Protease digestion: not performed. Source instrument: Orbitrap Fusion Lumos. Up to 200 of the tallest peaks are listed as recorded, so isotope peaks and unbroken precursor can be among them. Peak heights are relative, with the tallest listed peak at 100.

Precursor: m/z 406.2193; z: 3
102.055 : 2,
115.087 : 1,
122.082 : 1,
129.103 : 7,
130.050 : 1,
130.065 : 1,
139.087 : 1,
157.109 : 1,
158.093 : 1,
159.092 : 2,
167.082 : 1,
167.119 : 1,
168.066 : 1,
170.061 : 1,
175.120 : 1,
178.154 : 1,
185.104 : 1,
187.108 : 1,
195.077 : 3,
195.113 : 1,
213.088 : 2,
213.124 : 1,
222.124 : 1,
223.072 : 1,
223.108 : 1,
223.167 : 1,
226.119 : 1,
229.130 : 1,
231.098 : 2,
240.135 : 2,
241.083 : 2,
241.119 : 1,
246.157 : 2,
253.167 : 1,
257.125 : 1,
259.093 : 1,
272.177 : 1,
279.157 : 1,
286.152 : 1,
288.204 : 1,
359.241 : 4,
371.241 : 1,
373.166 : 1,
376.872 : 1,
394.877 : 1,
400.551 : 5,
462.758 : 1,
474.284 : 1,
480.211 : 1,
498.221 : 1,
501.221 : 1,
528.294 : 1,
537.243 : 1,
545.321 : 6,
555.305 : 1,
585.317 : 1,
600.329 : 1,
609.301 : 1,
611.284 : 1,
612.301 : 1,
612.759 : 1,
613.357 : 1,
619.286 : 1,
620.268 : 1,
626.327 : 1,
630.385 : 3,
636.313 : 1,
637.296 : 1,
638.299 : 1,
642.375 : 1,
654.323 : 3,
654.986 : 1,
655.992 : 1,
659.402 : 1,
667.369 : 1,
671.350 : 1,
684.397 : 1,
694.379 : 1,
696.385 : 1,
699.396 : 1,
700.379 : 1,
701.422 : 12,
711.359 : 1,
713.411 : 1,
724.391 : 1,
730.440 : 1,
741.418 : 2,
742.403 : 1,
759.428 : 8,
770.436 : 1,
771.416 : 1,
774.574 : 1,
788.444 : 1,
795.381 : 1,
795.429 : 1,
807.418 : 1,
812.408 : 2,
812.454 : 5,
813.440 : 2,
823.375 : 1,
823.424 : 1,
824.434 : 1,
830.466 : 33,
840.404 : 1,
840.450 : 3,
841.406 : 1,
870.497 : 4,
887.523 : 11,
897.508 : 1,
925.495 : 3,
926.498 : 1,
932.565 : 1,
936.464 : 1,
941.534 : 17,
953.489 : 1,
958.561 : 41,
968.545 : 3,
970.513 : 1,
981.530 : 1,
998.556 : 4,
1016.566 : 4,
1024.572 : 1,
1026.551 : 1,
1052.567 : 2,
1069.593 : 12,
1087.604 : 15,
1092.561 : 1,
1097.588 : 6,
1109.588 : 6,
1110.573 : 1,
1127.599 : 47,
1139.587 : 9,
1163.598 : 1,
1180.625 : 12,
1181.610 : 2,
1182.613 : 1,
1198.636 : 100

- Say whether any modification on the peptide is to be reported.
  No modifications to list.

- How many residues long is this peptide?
  Length: 9 residues.

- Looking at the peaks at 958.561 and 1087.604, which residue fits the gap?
  It works out to 129.043, which fits glutamate (E) (residue mass 129.043).

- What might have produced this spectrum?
  EEKERWIRA
Posterior probability: 99%

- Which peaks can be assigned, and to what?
  246.157 y2, 359.241 y3, 545.321 y4, 701.422 y5, 830.466 y6, 958.561 y7, 1087.604 y8, 259.093 b2, 1127.599 b8, 229.130 y2-NH3, 528.294 y4-NH3, 684.397 y5-NH3, 812.454 y6-H2O, 813.440 y6-NH3, 941.534 y7-NH3, 1069.593 y8-H2O, 241.083 b2-H2O, 498.221 b4-H2O, 654.323 b5-H2O, 840.404 b6-H2O, 953.489 b7-H2O, 1109.588 b8-H2O, 1110.573 b8-NH3, 102.055 a1, 231.098 a2, 286.152 internal ER, 585.317 internal ERWI, 600.329 internal KERW, 159.092 W immonium, 841.406 b6-H2O+i